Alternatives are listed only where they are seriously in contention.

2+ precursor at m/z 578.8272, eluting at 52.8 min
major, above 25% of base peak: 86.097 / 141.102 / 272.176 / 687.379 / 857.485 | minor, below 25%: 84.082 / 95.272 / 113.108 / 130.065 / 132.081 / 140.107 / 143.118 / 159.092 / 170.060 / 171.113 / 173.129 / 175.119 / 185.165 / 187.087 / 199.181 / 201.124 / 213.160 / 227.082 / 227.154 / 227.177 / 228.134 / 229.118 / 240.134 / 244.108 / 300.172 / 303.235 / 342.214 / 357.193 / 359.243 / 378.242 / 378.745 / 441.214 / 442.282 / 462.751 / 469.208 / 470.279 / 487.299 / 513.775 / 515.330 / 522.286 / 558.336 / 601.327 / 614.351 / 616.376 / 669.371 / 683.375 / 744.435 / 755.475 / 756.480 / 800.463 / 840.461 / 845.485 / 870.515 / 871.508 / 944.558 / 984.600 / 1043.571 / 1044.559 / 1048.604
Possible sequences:
1) LWGLEAQK[+56.0262]R, 0.90
Modifications: propionylation on K8
Calculated mass: 1155.6400 Da
Intensity explained: 60%
Protein match: SUMO-activating enzyme subunit 1 (SAE1, Q9UBE0)
Position in protein: 25-33
Protein's organism: Homo sapiens
Residues whose order the peaks leave open: none
Annotated peaks:
mz,ion
86.097,Imm-L/I
143.118,int. GL-CO
159.092,Imm-W
171.113,int. GL
175.119,y1
244.108,int. WG
272.176,a2
300.172,b2
342.214,y2-NH3
357.193,b3
359.243,y2
442.282,a4
470.279,b4
487.299,y3
513.775,y8-NH3²⁺
522.286,y8²⁺
558.336,y4
669.371,y5-H2O
687.379,y5
800.463,y6
840.461,y7-NH3
857.485,y7
1043.571,y8

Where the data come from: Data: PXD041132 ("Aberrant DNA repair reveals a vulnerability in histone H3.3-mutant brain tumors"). The analysed material came from Homo sapiens. Sample details: strain: U2OS; material: cells (histone gel bands from total extract). Protein cleavage by trypsin. Note that the data were acquired on Q Exactive HF with HCD fragmentation.